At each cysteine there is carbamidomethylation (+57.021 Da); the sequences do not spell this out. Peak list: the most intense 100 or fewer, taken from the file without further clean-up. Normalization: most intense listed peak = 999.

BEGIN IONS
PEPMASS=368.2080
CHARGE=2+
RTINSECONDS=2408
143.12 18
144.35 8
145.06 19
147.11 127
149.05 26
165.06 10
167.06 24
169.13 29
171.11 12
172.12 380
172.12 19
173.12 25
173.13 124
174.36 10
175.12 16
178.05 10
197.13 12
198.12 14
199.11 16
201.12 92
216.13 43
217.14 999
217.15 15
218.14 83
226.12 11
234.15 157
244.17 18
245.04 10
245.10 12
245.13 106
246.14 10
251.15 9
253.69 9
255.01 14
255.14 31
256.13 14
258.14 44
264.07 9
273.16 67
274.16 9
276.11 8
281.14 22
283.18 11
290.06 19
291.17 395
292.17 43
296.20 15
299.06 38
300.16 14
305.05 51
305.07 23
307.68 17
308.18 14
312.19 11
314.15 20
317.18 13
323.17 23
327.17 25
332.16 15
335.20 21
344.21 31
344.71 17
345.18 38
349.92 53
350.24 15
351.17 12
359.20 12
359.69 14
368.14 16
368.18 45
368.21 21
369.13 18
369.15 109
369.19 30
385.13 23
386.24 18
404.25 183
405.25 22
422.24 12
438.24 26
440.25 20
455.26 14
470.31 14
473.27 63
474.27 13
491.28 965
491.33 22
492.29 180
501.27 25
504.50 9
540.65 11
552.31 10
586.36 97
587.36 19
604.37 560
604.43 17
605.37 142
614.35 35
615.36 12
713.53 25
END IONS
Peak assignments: 147.11 y1, 234.15 y2, 291.17 y3, 404.25 y4, 491.28 y5, 604.37 y6, 245.13 b2, 332.16 b3, 216.13 y2-H2O, 273.16 y3-H2O, 386.24 y4-H2O, 473.27 y5-H2O, 586.36 y6-H2O, 314.15 b3-H2O, 217.14 a2, 359.20 precursor-H2O(2+), 359.69 precursor-NH3(2+), 368.21 precursor(2+), 143.12 int LG-CO, 145.06 int GS, 171.11 int LG, 173.13 int LS-CO, 201.12 int LS, 258.14 int SLG, 345.18 int SLGS, 218.14 a2 isotope, 246.14 b2 isotope, 274.16 y3-H2O isotope, 292.17 y3 isotope, 405.25 y4 isotope, 492.29 y5 isotope, 587.36 y6-H2O isotope, 605.37 y6 isotope
Proposed sequence: MLSLGSK
Match confidence: 99%
Modifications: none | Calculated monoisotopic mass: 734.3997 Da | Precursor mass error: +2.4 ppm | Matched intensity: 73% | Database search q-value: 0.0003 | Precursor neutral mass: 734.401 Da | Termini: one end was not made by the enzyme | Stretches of unproven order: none

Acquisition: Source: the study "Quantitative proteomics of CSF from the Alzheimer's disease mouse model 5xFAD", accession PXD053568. The sample comes from Mus musculus. Conditions of this sample: material: cerebrospinal fluid. Proteins were digested with trypsin. The mass spectrometer used was Q Exactive HF, with HCD as the fragmentation method.